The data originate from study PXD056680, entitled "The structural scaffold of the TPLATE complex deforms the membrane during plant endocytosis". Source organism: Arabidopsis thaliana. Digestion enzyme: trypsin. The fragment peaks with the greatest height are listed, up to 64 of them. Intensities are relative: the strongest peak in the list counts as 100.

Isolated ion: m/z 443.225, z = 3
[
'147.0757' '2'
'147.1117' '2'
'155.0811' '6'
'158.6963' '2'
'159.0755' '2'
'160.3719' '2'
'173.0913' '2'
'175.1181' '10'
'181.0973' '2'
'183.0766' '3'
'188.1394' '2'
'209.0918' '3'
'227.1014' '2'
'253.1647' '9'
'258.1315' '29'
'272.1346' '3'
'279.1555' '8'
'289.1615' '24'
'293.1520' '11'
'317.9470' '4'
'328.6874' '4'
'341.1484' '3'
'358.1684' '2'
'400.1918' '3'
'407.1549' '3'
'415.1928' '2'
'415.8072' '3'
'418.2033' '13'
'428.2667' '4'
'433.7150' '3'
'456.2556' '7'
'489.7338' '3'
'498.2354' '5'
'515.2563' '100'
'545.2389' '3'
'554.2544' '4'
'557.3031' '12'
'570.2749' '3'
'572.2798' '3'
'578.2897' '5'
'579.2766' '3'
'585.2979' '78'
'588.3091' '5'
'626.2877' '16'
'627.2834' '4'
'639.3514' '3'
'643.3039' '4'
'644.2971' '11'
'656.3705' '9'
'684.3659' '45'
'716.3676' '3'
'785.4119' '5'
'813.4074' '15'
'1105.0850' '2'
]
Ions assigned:
* 175.1181 = y1
* 209.0918 = EP-H2O internal
* 227.1014 = EP internal
* 258.1315 = y4(2+)
* 272.1346 = y2-NH3
* 289.1615 = y2
* 293.1520 = b4(2+)
* 400.1918 = y3-H2O
* 415.1928 = REE internal
* 418.2033 = y3
* 456.2556 = b3
* 515.2563 = y4
* 557.3031 = a4
* 570.2749 = y9-H2O(2+)
* 579.2766 = y9(2+)
* 585.2979 = b4
* 626.2877 = y5-H2O
* 644.2971 = y5
* 656.3705 = a5
* 684.3659 = b5
* 785.4119 = a6
* 813.4074 = b6
Potential peptides: {"(cam)-IREEVEPENR": 0.75, "IRE(cam)EVEPENR": 0.15}
The site of the modification is ambiguous.
Observed mass: 1326.653 Da